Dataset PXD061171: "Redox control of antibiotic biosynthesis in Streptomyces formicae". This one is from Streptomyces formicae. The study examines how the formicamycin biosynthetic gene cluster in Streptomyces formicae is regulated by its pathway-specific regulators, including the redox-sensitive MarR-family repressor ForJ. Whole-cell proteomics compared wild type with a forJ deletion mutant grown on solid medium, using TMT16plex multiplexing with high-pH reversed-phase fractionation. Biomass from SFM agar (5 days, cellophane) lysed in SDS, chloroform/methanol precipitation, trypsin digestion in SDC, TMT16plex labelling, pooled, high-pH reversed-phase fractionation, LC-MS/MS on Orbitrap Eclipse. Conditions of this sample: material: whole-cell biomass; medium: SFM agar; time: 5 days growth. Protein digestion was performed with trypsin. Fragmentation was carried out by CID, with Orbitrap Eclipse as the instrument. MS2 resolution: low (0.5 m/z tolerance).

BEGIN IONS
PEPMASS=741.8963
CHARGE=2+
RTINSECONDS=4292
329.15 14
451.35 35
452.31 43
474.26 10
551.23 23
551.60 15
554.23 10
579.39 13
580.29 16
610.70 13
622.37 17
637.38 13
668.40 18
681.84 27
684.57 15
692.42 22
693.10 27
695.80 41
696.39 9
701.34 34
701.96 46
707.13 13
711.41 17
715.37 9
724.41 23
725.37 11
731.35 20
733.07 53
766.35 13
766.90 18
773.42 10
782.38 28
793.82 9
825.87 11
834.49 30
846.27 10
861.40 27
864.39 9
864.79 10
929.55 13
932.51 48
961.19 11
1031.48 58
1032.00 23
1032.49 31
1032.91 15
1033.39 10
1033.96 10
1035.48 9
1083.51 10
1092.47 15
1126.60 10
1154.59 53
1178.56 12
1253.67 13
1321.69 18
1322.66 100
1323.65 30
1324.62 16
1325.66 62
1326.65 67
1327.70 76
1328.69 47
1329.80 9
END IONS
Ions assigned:
y3: 329.15
b1: 452.31
b2: 551.23
b3: 622.37
y7: 701.34
precursor-H2O++: 733.07
b4: 782.38
y8: 861.40
y9: 932.51
y10: 1031.48
b7: 1083.51
a8: 1126.60
b8: 1154.59
Assignment: (tmtpro)-FVAC(cam)PFGAPGR (prob. 0.98)
Elemental formula: C62[13C]7H104N16[15N]2O16S | Calculated mass: 1481.7774 Da | Matched intensity: 27% | Cleavages seen: 6 of 10 | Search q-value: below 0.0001 | Protein's organism: Streptomyces formicae | Residues whose order the peaks leave open: P5-G7, P9-R11